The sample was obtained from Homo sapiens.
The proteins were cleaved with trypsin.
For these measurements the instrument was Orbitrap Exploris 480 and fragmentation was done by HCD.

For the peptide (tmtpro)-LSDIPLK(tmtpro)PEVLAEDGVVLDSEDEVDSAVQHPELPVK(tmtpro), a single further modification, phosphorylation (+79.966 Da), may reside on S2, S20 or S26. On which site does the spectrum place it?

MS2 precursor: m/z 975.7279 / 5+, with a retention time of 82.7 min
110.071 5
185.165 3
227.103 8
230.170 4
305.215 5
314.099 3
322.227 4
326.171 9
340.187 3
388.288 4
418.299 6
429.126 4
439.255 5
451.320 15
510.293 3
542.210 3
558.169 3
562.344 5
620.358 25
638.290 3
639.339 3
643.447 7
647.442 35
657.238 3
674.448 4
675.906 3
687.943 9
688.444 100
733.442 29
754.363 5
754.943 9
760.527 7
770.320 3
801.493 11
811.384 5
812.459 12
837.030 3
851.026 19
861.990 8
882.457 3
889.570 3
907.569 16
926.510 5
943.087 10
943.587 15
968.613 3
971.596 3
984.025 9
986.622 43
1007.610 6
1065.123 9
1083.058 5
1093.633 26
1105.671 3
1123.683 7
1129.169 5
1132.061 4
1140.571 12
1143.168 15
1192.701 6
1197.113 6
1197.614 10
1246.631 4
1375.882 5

When tested against y11 2+ at 754.943, y12 2+ at 812.459 and y15 2+ at 984.025, the placement at S20 holds and the placement at S26 does not. On the basis of b7 2+ at 688.444, b4 at 733.442 and b15 2+ at 1093.633, the site that fits is S20, not S2. The modified residue is S20: (tmtpro)-LSDIPLK(tmtpro)PEVLAEDGVVLDS(ph)EDEVDSAVQHPELPVK(tmtpro).

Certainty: 90%
Matched peaks: 110.071 immonium H; 227.103 int(PE); 305.215 whole tag; 326.171 int(DIP); 340.187 int(PEL); 418.299 b1; 439.255 int(DIPL); 451.320 y1; 510.293 int(PEVLA); 562.344 y7 2+; 620.358 b3; 639.339 int(PEVLAE); 643.447 int(PLK(tmtpro)); 647.442 y3; 675.906 y9 2+; 688.444 b7 2+; 733.442 b4; 754.943 y11 2+; 760.527 y4; 801.493 b9 2+; 812.459 y12 2+; 851.026 b10 2+; 861.990 y13 2+; 889.570 y5; 907.569 b11 2+; 926.510 y14 2+; 943.087 b12 2+; 943.587 b6; 968.613 y6-H2O; 984.025 y15 2+; 986.622 y6; 1007.610 b13 2+; 1065.123 b14 2+; 1083.058 y17-H3PO4 2+; 1093.633 b15 2+; 1105.671 y7-H2O; 1123.683 y7; 1140.571 y18-H3PO4 2+; 1143.168 b16 2+; 1192.701 b17 2+; 1197.113 y19-H3PO4 2+; 1197.614 y19-H3PO4 2+ 13C; 1375.882 b7